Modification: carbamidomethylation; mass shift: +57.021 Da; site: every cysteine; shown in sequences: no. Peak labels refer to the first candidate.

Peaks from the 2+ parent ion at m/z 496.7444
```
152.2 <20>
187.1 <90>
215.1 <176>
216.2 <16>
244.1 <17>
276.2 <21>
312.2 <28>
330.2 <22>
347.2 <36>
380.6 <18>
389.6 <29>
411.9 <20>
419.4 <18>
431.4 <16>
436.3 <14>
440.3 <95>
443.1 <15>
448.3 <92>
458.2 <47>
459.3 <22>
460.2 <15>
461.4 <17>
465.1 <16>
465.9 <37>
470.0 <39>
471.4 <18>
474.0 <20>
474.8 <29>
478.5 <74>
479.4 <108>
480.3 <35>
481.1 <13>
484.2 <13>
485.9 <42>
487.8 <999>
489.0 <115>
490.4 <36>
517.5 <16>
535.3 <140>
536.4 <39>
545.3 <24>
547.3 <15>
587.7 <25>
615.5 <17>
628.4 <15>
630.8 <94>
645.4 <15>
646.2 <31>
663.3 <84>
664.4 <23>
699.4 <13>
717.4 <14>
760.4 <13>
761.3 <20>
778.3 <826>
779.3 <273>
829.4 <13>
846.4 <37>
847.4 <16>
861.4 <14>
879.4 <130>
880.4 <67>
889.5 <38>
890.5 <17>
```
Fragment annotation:
276.2	y2
347.2	y3
448.3	y4
535.3	y5
663.3	y6
778.3	y7
389.6	y7^2
879.4	y8
215.1	b2
458.2	b4
545.3	b5
846.4	b8
761.3	y7-NH3
312.2	b3-H2O
187.1	a2
440.3	y8^2 or b4-H2O
487.8	p-H2O^2
536.4	y5 iso1
664.4	y6 iso1
779.3	y7 iso1
847.4	b8 iso1
880.4	y8 iso1
Candidates, best first:
#1 LTDQSTAEK (very likely)
PTMs: none
Chemical formula: C40H69N11O18
Theoretical neutral mass: 991.4822 Da
Cleavages seen: 8 of 8
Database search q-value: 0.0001
Measured neutral mass: 991.474 Da
Residues the ladder does not order: none

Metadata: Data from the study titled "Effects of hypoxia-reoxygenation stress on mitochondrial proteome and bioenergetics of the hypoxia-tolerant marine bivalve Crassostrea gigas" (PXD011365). The sample originates from Magallana gigas. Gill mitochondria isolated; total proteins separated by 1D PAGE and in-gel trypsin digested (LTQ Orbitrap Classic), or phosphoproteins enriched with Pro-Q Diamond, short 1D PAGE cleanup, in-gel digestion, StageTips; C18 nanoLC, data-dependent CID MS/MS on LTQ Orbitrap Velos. Recorded for this sample: material: gill mitochondria; extract: phosphoprotein-enriched mitochondrial proteins. The digesting enzyme was trypsin. The fragment scans are low resolution (about ±0.5 m/z).